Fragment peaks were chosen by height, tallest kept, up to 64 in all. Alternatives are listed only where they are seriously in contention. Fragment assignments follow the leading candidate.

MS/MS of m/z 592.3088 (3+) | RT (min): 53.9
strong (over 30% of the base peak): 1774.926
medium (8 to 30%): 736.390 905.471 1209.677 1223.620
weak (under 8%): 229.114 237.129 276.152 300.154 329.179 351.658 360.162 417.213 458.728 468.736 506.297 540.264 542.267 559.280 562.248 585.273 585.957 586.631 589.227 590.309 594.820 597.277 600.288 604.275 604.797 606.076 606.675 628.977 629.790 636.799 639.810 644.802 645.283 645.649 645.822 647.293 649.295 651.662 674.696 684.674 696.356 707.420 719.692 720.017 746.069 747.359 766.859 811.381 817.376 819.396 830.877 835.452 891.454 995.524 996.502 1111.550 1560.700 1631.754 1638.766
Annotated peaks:
y5 597.277
y6 696.356
y10++ 594.820
b11-NH3++ 645.822
precursor-NH3+++ 586.631
precursor 1774.926
ID: LKESEIEHIVETGYK, probability 60%
Measured neutral mass: 1773.905 Da

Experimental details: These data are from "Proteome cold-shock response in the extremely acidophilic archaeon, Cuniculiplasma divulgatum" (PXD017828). Organism(s): Cuniculiplasma divulgatum. The study asks how the acidophilic archaeon Cuniculiplasma divulgatum responds to a short cold shock. Triplicate exponential cultures grown at 37 °C were split; one half was placed at 0 °C for 3 h while the other half stayed at 37 °C, and intracellular proteomes were compared by label-free quantification. Cells bead-beaten in ammonium bicarbonate with protease inhibitors; RapiGest denaturation, DTT/iodoacetamide, overnight trypsin digestion; glycophosphorylase B standard spiked; nanoACQUITY UPLC with SYNAPT G2-Si label-free quantification. Experimental condition: strain: S5 (JCM 30642T); material: cells; medium: modified DSMZ medium 88. Cleaved with trypsin.